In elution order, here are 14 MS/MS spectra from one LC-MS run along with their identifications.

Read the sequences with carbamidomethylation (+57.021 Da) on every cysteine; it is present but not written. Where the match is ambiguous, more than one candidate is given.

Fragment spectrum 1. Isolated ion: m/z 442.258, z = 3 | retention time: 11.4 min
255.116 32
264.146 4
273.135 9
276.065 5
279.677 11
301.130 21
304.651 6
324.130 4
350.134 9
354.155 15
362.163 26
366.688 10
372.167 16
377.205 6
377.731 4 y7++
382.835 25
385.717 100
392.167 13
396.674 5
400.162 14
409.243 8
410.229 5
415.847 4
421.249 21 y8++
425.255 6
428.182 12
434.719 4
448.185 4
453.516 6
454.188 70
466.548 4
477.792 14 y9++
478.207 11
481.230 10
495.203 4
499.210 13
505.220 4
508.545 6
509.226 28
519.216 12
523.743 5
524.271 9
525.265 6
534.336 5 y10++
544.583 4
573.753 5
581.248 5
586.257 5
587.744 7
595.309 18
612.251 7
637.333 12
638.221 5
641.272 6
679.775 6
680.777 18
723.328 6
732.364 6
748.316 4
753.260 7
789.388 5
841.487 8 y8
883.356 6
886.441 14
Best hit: EQILSTAHAVKK
Conf.: strong

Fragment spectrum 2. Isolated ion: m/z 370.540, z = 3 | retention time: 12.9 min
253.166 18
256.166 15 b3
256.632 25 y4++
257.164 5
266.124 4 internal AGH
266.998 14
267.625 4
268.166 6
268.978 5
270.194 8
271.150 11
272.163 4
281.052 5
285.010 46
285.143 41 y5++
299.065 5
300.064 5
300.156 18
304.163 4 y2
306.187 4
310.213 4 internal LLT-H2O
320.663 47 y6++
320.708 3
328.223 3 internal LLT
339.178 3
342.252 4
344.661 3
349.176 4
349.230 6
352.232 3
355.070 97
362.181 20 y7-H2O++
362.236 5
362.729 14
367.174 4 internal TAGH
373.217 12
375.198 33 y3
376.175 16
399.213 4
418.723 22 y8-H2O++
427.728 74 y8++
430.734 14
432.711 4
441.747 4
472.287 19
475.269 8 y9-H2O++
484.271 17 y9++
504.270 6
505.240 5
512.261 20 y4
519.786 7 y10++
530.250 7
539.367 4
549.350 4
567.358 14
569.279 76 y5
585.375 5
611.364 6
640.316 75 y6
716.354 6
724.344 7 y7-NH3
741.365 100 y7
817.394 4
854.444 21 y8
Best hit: AALLTAGHAER
Conf.: very strong
Probable second peptide in the scan: AGYTSVMSHR, charge 3, m/z 370.18; its peaks: 399.213 is y3; 530.250 is y4; 716.354 is y6; 817.394 is y7

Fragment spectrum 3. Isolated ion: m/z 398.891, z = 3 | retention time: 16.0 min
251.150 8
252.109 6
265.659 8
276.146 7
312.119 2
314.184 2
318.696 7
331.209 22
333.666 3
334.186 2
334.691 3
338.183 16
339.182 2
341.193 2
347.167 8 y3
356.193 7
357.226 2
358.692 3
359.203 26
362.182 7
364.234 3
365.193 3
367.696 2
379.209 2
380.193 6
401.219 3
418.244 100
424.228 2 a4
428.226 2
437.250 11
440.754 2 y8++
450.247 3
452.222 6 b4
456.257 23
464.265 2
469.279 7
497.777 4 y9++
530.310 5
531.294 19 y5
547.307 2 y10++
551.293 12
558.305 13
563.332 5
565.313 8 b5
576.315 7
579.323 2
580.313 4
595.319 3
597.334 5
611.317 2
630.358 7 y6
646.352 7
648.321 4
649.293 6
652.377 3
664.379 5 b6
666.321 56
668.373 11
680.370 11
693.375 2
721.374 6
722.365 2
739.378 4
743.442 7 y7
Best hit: TVNHLVLADGR
Conf.: strong
Probable second peptide in the scan: HVTVNDLSVGR, charge 3, m/z 399.55; its peaks: 331.209 is y3; 338.183 is b3; 418.244 is y4; 437.250 is b4; 551.293 is b5; 646.352 is y6; 666.321 is b6

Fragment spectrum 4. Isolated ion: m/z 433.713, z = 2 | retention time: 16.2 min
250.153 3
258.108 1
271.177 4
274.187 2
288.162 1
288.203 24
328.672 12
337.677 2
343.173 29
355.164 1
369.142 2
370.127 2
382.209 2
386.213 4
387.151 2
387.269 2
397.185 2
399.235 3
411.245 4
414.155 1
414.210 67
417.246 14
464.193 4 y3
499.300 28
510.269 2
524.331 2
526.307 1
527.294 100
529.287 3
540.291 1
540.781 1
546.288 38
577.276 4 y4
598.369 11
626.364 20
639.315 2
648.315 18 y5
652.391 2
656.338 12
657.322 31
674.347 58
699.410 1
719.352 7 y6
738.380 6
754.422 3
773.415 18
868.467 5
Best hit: FAALCER
Conf.: strong
Probable second peptide in the scan: RADAIVQEEIR, charge 3, m/z 433.91; its peaks: 288.203 is y2; 343.173 is b3; 414.210 is b4; 417.246 is y3; 527.294 is b5; 546.288 is y4; 626.364 is b6; 674.347 is y5; 754.422 is b7; 773.415 is y6

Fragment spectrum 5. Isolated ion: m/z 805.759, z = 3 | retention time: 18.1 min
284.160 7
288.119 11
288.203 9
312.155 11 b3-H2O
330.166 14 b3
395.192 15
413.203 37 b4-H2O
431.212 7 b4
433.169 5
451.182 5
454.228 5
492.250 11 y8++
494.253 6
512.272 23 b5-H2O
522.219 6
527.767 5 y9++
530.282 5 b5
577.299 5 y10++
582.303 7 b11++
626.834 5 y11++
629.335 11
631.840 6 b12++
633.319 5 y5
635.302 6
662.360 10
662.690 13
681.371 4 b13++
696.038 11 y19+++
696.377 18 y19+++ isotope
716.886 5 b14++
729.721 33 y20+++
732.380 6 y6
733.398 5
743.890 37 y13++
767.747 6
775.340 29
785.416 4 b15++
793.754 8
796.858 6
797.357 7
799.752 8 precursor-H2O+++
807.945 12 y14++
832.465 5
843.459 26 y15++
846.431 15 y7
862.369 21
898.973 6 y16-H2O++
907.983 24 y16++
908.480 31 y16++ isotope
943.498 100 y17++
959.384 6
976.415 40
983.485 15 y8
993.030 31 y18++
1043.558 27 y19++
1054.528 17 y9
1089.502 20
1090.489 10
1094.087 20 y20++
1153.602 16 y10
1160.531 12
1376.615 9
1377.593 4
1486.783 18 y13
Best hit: DLTTVAEAKPHVVAHNVETVER
Conf.: very strong
Probable second peptide in the scan: AYSEALNSPDCDIR, charge 2, m/z 805.86; its peaks: 288.203 is y2; 451.182 is b4; 522.219 is b5; 635.302 is b6; 775.340 is y6; 862.369 is y7; 976.415 is y8; 1089.502 is y9; 1160.531 is y10; 1376.615 is y12

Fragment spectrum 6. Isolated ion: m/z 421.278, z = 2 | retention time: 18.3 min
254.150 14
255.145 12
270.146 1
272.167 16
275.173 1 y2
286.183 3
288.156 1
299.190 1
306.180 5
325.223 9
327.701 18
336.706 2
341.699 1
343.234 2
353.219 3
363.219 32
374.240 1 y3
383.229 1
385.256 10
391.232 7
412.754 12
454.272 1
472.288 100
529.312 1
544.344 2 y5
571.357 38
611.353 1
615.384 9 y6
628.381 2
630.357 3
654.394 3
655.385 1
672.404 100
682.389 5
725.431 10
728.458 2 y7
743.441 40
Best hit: LLAAVVQK
Conf.: strong

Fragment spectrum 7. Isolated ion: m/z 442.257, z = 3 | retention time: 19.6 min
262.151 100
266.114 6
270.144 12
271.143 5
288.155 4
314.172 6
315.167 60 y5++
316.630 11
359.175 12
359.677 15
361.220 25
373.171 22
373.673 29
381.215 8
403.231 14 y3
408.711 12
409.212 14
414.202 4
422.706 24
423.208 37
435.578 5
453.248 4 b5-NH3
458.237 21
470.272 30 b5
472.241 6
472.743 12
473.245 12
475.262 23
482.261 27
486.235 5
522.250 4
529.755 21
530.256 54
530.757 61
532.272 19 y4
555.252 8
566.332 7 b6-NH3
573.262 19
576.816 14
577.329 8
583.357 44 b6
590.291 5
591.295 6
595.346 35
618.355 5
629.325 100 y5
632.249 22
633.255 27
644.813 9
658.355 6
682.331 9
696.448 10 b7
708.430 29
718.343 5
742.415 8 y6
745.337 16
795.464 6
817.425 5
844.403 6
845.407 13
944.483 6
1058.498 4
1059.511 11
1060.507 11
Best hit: KAAQALLPEVER
Conf.: strong
Probable second peptide in the scan: DQHNHIVVDLDNVSR, charge 4, m/z 440.97; its peaks: 262.151 is y2; 361.220 is y3; 475.262 is y4; 590.291 is y5; 745.337 is b6; 844.403 is b7; 1058.498 is b9

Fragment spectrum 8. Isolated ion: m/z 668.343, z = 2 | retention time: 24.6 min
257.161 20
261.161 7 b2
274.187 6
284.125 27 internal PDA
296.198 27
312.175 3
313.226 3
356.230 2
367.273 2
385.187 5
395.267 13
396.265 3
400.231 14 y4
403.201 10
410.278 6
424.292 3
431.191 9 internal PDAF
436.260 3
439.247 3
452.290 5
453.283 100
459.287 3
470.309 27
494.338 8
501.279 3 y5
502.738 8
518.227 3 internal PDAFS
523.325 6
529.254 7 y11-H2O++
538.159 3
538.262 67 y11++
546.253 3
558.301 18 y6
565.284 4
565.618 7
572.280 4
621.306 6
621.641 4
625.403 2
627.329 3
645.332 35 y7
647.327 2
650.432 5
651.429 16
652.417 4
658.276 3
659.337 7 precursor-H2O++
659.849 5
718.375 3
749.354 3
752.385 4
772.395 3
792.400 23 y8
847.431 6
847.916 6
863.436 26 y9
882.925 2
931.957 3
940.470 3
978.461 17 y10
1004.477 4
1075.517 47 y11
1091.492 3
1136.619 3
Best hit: FIPDAFSGTPGAR
Conf.: strong

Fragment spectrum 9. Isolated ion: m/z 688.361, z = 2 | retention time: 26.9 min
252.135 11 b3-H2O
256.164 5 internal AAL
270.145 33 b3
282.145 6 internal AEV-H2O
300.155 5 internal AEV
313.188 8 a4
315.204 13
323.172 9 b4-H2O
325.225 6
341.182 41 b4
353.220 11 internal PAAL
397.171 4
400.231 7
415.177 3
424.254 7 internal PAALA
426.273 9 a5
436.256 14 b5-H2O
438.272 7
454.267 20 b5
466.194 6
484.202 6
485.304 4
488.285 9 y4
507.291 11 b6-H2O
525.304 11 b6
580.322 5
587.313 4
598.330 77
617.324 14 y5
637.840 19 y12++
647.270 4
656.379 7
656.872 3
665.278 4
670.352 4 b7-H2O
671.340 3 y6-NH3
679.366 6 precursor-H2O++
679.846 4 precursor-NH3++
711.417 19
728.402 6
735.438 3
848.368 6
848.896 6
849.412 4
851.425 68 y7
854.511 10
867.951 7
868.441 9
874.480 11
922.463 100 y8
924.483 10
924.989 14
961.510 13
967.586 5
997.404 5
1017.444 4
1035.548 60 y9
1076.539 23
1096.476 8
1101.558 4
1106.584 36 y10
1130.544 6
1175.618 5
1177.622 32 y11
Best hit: TPAALAYAEVVDR
Conf.: strong

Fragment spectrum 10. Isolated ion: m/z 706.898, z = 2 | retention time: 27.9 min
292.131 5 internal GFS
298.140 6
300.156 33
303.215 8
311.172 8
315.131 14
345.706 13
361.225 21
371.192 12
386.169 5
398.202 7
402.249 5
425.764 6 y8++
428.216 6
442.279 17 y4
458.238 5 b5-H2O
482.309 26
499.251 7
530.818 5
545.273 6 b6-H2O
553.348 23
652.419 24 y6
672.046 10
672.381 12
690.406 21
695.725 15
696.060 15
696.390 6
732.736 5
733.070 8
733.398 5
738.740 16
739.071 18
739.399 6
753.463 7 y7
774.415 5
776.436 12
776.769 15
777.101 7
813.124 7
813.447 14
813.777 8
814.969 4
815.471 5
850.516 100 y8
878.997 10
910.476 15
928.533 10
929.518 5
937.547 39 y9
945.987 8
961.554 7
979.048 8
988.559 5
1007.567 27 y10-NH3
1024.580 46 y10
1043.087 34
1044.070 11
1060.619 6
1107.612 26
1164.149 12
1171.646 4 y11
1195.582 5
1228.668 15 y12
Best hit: LAGFSSPTPLPVAR
Conf.: very strong

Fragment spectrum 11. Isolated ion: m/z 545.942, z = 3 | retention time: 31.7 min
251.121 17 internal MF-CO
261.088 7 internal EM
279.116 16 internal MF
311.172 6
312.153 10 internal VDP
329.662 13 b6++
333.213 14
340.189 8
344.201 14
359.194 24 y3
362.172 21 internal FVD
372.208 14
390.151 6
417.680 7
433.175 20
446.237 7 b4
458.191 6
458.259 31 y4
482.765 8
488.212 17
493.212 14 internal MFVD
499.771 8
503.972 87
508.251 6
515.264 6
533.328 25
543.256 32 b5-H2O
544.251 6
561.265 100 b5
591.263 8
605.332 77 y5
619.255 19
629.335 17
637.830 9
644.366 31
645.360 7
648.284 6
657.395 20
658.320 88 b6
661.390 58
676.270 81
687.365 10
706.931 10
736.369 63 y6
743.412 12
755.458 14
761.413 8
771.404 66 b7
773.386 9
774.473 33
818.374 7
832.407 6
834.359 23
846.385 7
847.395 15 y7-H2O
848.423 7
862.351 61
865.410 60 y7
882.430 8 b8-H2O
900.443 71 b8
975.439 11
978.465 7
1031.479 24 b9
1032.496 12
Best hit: KPGYDPLEMFVDPK
Conf.: very strong
Probable second peptide in the scan: RDESMGWLQSIVSK, charge 3, m/z 545.94; its peaks: 333.213 is y3; 488.212 is b4; 533.328 is y5; 661.390 is y6; 676.270 is b6; 774.473 is y7; 862.351 is b7; 975.439 is b8

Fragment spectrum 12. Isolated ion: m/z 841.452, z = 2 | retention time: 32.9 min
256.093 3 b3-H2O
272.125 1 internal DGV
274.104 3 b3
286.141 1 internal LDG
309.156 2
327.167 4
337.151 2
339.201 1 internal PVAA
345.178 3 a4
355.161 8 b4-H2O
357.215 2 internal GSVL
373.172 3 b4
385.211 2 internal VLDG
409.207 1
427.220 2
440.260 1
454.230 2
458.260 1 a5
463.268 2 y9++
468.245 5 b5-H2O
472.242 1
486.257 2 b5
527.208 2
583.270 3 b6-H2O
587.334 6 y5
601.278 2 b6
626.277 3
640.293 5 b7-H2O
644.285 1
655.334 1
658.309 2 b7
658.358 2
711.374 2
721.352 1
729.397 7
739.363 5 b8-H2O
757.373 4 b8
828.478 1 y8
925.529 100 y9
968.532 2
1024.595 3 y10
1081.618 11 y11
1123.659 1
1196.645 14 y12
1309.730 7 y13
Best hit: EGSVLDGVPVAAPALMR
Conf.: very strong

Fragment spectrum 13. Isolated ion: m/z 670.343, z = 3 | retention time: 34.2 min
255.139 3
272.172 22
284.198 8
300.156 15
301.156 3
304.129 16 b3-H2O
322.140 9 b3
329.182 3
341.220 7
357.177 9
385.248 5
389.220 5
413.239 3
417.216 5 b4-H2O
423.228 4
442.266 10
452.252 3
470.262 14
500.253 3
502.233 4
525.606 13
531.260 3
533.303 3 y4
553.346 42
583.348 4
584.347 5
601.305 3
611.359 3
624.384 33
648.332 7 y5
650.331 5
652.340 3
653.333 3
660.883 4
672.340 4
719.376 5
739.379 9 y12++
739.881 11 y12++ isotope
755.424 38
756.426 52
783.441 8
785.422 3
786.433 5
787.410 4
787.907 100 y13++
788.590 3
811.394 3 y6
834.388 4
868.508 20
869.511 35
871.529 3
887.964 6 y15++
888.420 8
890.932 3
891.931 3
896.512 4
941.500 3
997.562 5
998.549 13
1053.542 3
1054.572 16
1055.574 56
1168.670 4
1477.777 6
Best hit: SFSLPPLDVLEYDKTER
Conf.: strong
Probable second peptide in the scan: GLIGEIMAPAIPR, charge 2, m/z 669.39; its peaks: 272.172 is y2; 284.198 is b3; 341.220 is b4; 470.262 is b5; 553.346 is y5; 583.348 is b6; 624.384 is y6; 755.424 is y7; 785.422 is b8; 868.508 is y8; 1054.572 is y10

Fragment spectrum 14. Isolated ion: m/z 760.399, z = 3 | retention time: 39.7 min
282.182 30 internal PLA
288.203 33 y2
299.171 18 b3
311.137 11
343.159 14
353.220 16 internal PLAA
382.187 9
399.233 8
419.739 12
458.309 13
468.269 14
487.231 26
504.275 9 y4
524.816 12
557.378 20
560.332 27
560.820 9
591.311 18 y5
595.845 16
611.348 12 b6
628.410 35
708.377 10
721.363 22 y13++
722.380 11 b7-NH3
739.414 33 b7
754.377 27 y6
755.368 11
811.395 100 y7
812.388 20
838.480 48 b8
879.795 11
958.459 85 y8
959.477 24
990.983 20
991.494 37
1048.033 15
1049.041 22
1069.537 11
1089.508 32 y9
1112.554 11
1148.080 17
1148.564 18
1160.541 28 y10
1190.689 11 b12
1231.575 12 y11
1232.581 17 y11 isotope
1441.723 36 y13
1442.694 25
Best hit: VQAIQAQVPLAAMFGYSTDLR
Conf.: very strong

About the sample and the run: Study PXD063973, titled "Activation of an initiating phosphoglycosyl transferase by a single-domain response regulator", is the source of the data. The sample was obtained from Myxococcus xanthus DK 1622. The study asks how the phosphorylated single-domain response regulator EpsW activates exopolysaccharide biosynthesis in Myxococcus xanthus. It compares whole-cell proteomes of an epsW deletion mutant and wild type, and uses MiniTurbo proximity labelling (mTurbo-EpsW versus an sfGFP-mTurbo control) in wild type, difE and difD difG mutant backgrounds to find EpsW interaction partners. Sample details: strain: DK1622 background; material: cells. Proteins were subjected to digestion with trypsin. The measurements used Orbitrap Exploris 480 as the mass spectrometer and HCD for fragmentation.